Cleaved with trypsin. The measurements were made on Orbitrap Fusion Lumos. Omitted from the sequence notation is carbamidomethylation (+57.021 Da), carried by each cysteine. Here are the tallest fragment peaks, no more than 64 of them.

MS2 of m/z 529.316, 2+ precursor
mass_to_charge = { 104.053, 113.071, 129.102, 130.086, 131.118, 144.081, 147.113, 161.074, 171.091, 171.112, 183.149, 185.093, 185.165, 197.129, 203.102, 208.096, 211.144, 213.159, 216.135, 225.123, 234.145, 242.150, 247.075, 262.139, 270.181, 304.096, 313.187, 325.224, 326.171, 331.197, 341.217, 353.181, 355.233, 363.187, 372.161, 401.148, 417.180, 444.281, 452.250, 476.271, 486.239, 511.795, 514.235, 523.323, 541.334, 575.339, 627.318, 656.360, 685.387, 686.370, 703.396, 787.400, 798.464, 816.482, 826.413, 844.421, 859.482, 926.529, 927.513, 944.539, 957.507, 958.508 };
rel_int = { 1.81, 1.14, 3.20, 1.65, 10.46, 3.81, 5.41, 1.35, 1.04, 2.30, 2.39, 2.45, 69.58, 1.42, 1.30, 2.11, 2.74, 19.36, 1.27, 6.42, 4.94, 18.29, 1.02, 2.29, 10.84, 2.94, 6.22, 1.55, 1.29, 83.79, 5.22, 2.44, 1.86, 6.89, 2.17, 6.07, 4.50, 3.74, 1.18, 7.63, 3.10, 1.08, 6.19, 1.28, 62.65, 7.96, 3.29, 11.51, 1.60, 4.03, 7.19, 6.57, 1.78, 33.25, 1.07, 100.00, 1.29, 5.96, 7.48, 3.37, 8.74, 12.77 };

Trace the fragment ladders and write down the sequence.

Precursor neutral mass is 1056.617 Da (m/z 529.316, charge state 2+).

y series (read from the C-terminus; start 19.018, water plus a proton):
y1 147.113: +128.095 = K
y2 262.139: +115.026 = D
y3 363.187: +101.048 = T
y4 476.271: +113.084 = L/I
y5 575.339: +99.068 = V
y6 703.396: +128.057 = Q
y7 816.482: +113.086 = L/I
y8 944.539: +128.057 = Q
What remains between the final y ion and the whole peptide (MH+)? 113.09 = L/I

b ions read from the N-terminal end; the starting point is a proton (1.007):
b2 242.150: +241.143 = a gap that fits L/I + Q (order open)
b3 355.233: +113.083 = L/I

LQLQVLTDK is the matched peptide, and its calculated mass is 1056.618 Da. These steps cannot tell L from I.

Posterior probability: 99%
Ions assigned: 129.10 y1-H2O, 130.09 y1-NH3, 147.11 y1, 225.12 b2-NH3, 242.15 b2, 262.14 y2, 341.22 int. LQV, 355.23 b3, 363.19 y3, 476.27 y4, 575.34 y5, 685.39 y6-H2O, 686.37 y6-NH3, 703.40 y6, 798.46 y7-H2O, 816.48 y7, 926.53 y8-H2O, 927.51 y8-NH3, 944.54 y8